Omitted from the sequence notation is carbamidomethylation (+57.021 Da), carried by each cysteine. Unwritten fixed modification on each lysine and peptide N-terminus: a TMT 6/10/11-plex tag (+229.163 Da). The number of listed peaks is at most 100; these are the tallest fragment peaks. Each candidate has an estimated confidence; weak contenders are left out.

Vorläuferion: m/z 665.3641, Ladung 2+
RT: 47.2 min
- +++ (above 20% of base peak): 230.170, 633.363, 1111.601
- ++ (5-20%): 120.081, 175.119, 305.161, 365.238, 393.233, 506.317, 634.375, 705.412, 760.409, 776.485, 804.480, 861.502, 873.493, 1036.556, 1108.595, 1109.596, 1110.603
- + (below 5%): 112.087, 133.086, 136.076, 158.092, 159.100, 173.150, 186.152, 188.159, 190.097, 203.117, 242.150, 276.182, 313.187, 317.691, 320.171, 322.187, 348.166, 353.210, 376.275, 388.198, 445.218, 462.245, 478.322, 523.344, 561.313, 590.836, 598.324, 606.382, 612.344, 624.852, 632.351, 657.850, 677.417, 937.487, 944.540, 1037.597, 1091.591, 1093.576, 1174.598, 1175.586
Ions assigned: 175.119 y1; 322.187 y2; 937.487 y8; 393.233 b1; 506.317 b2; 634.375 b3; 705.412 b4; 804.480 b5; 861.502 b6; 158.092 y1-NH3; 305.161 y2-NH3; 462.245 y4-CH4SO; 561.313 y5-CH4SO; 632.351 y6-CH4SO; 760.409 y7-CH4SO; 873.493 y8-CH4SO; 944.540 b7-CH4SO; 365.238 a1; 478.322 a2; 606.382 a3; 677.417 a4; 776.485 a5; 633.363 precursor-CH4SO(2+); 313.187 int LQA; 112.087 Imm-R-NH3; 120.081 Imm-F; 136.076 Imm-Y; 230.170 intact tag
First choice: YLQAVGM(ox)FR
Estimated probability: 99%
Precursor mass error: +1.7 ppm
Intensity explained: 71%
Protein match: Cytoplasmic aconitate hydratase (Aco1, Q63270)
Protein positions: 336-344
Organism: Rattus norvegicus
Measured neutral mass: 1328.714 Da
Stretches of unproven order: none

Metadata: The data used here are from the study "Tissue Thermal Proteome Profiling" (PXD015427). Material from Rattus norvegicus was analysed. Thermal proteome profiling is applied to tissues from animals dosed with the histone deacetylase inhibitor panobinostat, and to whole blood, to map proteome-wide thermal stability and organ-specific target and off-target engagement. Samples heated across a temperature range are multiplexed with TMT10 labels, so each run holds several temperature points. Proteins were proteolysed with trypsin. Instrument = Q Exactive; fragmentation = HCD.